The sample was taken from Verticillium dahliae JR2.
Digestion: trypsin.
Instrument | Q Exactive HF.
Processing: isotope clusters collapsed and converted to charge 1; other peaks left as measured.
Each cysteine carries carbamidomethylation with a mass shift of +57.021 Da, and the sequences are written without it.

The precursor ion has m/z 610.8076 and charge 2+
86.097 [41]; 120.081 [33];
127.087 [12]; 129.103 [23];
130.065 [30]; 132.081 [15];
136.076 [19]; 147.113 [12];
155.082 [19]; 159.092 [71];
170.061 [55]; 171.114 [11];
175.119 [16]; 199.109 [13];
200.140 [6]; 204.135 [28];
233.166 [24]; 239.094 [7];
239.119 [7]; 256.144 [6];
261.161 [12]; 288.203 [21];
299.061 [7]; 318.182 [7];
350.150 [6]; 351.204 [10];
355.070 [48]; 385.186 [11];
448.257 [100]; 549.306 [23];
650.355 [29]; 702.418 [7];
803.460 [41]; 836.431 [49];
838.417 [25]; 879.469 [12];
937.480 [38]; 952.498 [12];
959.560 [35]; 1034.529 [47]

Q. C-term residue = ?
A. Lysine, symbol K.

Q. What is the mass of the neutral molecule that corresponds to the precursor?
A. The m/z less the proton mass (1.00728), all multiplied by 2, is 1219.601 Da.

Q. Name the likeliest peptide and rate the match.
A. WPTWTTPFGK
Certainty: firm, 99%
Alternatives: none close

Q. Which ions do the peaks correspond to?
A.
120.081  imm. F
129.103  y1-H2O
147.113  y1
159.092  imm. W
171.114  internal PT-CO
199.109  internal PT
204.135  y2
256.144  a2
351.204  y3
385.186  b3
448.257  y4
549.306  y5
650.355  y6
836.431  y7
937.480  y8
1034.529  y9

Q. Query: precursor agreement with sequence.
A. Theoretical m/z = 610.8086, thus error = -1.6 ppm.